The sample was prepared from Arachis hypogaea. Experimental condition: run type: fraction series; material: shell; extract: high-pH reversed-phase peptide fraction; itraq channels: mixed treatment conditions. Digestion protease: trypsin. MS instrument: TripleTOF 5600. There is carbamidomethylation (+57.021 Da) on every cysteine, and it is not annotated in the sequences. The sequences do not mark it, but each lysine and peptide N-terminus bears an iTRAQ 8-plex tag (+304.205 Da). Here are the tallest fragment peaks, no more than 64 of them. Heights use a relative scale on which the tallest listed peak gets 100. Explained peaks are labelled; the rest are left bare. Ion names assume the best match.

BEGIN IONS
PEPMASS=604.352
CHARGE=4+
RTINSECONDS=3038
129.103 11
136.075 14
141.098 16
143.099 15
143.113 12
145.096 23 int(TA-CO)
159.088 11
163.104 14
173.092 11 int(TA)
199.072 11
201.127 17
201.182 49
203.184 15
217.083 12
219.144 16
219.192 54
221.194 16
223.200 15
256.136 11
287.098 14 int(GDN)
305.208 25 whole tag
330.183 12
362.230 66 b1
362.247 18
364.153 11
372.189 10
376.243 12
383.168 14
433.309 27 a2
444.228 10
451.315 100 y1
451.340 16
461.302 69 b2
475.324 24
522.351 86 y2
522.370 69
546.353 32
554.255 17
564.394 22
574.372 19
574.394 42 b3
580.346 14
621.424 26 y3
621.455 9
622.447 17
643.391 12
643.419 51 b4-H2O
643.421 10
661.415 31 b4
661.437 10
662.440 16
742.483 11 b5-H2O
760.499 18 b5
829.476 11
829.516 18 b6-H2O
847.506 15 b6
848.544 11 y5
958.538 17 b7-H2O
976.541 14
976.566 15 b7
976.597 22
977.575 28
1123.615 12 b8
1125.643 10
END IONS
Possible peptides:
- GVLSVSEFVTAGDNLVAK (0.99)
Mods: only the fixed ones
Chemical formula: C94[13C]14H180N26[15N]2O33
Calculated monoisotopic mass: 2413.3678 Da
Explained intensity: 47%
Bond coverage: 12 of 17
Neutral mass: 2413.379 Da
Residues whose order the peaks leave open: V9-D13, N14-L15